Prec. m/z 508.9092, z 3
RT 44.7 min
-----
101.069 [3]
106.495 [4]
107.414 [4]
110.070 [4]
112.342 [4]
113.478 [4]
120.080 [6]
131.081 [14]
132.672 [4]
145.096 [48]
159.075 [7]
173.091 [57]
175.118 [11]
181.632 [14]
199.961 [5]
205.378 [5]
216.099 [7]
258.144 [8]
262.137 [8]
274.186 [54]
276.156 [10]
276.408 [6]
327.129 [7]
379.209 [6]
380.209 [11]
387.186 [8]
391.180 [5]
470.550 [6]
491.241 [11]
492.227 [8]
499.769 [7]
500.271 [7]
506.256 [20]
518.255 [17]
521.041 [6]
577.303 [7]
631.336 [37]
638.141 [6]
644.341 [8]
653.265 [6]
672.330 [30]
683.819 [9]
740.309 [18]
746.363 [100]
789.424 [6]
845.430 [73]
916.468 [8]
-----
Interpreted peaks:
120.080	imm. F
131.081	a2
159.075	b2
258.144	b3
276.156	y2
391.180	y3
653.265	y5
672.330	b6
683.819	y11++
740.309	y6
Leading candidate: SAVREEISDFDEK [high]
Modified residues: none; Theoretical neutral mass: 1523.7104 Da; Bond coverage: 7 of 12; From protein: Protein TAB2 homolog, chloroplastic (ATAB2, Q9SFB3); Species: Arabidopsis thaliana; Observed mass: 1523.706 Da; Stretches of unproven order: S1-A2, R4-E6, D9-F10, E12-K13

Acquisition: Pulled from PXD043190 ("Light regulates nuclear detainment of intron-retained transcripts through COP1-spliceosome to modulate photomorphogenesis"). The sample analysed here came from Arabidopsis thaliana. The sample: genotype: DCS2 overexpression (YFP tag); treatment: immunoprecipitation bait DCS2 (YFP tag). Digestion: trypsin. Instrument used: Orbitrap Fusion. Fragmentation used: HCD.